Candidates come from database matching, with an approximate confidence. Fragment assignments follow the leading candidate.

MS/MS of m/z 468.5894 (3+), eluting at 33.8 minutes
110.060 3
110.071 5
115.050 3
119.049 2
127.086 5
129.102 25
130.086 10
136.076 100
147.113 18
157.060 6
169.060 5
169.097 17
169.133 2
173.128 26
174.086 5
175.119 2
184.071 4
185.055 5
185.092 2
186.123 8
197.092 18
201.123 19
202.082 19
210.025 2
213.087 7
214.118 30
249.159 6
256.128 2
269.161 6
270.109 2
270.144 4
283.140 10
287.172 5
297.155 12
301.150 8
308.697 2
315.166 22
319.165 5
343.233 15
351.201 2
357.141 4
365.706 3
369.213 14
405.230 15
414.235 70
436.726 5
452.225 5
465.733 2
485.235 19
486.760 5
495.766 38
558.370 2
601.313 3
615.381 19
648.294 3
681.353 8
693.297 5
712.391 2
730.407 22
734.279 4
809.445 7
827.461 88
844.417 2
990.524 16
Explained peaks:
* 147.113 = y_1+
* 343.233 = y_3+
* 615.381 = y_6+
* 730.407 = y_7+
* 365.706 = y_7++
* 827.461 = y_8+
* 990.524 = y_9+
* 495.766 = y_9++
* 214.118 = b_2+
* 301.150 = b_3+
* 414.235 = b_4+
* 129.102 = y_1-H2O+
* 130.086 = y_1-NH3+
* 712.391 = y_7-H2O+
* 809.445 = y_8-H2O+
* 405.230 = y_8-H2O++
* 486.760 = y_9-H2O++
* 197.092 = b_2-NH3+
* 283.140 = b_3-H2O+
* 186.123 = a_2+
* 173.128 = SL-CO internal
* 174.086 = NS-CO internal
* 184.071 = NS-H2O internal
* 185.092 = PD-CO internal
* 201.123 = SL internal
* 202.082 = NS internal
* 213.087 = PD internal
* 270.109 = PDG internal
* 297.155 = NSL-H2O internal
* 315.166 = NSL internal
* 357.141 = PDGS internal
* 485.235 = PDGSK internal
* 136.076 = immonium Y
Proposed sequence: VNSLYPDGSKPVK, very high, 99%
Formula: C63H102N16O20
Precursor mass error: +0.5 ppm
Explained intensity: 82%
Protein match: Transgelin (TAGLN, Q01995)
Protein positions: 66-78
Taxon: Homo sapiens
Order not shown by the fragments: V1-N2, G8-K10, P11-V12

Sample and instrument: organism=Homo sapiens. Steady-state SILAC comparison of autophagy-deficient (Atg5 knockout) and wild-type primary human fibroblasts. Heavy-labeled wild-type cells with vector were mixed 1:1 with unlabeled Atg5-/- cells from quiescent cultures, then fractionated and analyzed by LC-MS/MS. Sample conditions: run type: fraction series; material: primary fibroblasts, quiescent; genotype: mixed 1:1: Atg5 knockout and wild type with vector; method: SILAC 13C6 Arg/Lys heavy (wild type) vs light (Atg5-/-), high-pH fractionation, Q Exactive; silac mix: heavy wild type plus vector, light Atg5-/-; fraction: fraction 4. The fragments were produced by HCD.